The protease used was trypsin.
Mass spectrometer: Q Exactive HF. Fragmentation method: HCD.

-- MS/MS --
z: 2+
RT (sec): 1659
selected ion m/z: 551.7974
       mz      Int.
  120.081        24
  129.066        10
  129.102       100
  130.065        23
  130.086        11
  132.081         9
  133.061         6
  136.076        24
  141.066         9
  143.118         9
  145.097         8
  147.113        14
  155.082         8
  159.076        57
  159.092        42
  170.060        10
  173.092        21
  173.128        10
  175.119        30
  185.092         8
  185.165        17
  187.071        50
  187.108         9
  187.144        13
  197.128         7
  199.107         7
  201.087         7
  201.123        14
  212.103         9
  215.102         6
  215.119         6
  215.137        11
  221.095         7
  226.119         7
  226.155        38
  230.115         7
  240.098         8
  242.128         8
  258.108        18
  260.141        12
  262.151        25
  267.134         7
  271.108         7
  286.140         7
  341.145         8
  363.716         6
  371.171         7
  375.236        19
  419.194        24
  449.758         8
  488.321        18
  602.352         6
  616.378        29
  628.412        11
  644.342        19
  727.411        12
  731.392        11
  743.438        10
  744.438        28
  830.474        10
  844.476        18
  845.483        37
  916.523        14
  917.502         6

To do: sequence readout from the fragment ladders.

With m/z 551.7974 and charge 2+, the precursor has a neutral mass of 1101.580 Da.

y ladder from the C-terminus, baseline water + proton = 19.018:
y1 175.119: +156.101 = R
y2 262.151: +87.032 = S
y3 375.236: +113.085 = L/I
y4 488.321: +113.085 = L/I
y5 616.378: +128.057 = Q
y6 744.438: +128.060 = Q
y7 845.483: +101.045 = T
y8 916.523: +71.040 = A
Intact peptide (MH+) less the final y ion: 186.06 = a gap (could be W, or A + D, or E + G, in either order)

b ladder as read from the N-terminus, with a proton (1.007) as the base:
b ion 187.071: +186.064 = a gap (could be W, or A + D, or E + G, in either order)
b ion 258.108: +71.037 = A

So far the sequence reads [186.064 Da]ATQQLLSR, with masses in place of the unread parts. Read L as L or I.

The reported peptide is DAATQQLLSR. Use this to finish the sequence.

186.064: DA, 186.064 by calculation
Calculated mass 1101.578 Da; observed 1101.580 Da.

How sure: very high, 99%
Peak identities: [(175.12, "y1+"), (262.15, "y2+"), (375.24, "y3+"), (488.32, "y4+"), (616.38, "y5+"), (744.44, "y6+"), (845.48, "y7+"), (916.52, "y8+"), (187.07, "b2+"), (258.11, "b3+"), (727.41, "y6-NH3+"), (363.72, "y6-H2O++"), (449.76, "y8-H2O++"), (240.10, "b3-H2O+"), (341.15, "b4-H2O+"), (159.08, "a2+"), (230.12, "a3+")]